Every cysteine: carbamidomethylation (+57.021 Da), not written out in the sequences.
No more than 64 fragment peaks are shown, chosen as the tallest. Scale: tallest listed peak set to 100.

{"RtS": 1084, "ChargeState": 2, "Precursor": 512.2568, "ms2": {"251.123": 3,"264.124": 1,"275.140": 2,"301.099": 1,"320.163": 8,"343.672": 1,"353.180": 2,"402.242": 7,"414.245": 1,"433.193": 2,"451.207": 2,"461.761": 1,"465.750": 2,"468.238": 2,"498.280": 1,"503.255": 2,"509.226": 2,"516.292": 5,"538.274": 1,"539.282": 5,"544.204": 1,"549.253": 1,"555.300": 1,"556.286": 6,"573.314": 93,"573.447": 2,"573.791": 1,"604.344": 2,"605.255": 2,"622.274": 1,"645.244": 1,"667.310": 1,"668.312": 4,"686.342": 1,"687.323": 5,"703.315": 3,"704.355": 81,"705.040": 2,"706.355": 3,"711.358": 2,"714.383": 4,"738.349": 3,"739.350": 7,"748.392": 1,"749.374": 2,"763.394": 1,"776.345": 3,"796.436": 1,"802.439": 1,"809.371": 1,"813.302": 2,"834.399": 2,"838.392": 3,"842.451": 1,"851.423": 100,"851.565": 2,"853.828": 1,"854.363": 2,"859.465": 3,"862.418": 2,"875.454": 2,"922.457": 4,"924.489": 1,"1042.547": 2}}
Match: TAFMGNGLGR [confident]
Modifications: none
Error: +2.2 ppm
Backbone bonds with an ion: 6 of 9
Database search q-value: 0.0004
Peptide ends: one end was not made by the enzyme
Order not shown by the fragments: G7-R10
Marked peaks: 516.29 is y5 | 573.31 is y6 | 704.36 is y7 | 851.42 is y8 | 922.46 is y9 | 320.16 is b3 | 451.21 is b4 | 622.27 is b6 | 556.29 is y6-NH3 | 687.32 is y7-NH3 | 834.40 is y8-NH3 | 433.19 is b4-H2O | 503.26 is precursor-H2O++

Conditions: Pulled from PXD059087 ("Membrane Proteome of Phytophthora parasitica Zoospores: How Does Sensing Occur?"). Species sampled: Phytophthora nicotianae. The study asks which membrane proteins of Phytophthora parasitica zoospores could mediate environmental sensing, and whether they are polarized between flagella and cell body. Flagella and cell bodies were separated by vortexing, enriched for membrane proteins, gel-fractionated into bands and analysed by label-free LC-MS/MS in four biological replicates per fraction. Protein digestion was performed with trypsin. Run on timsTOF Pro.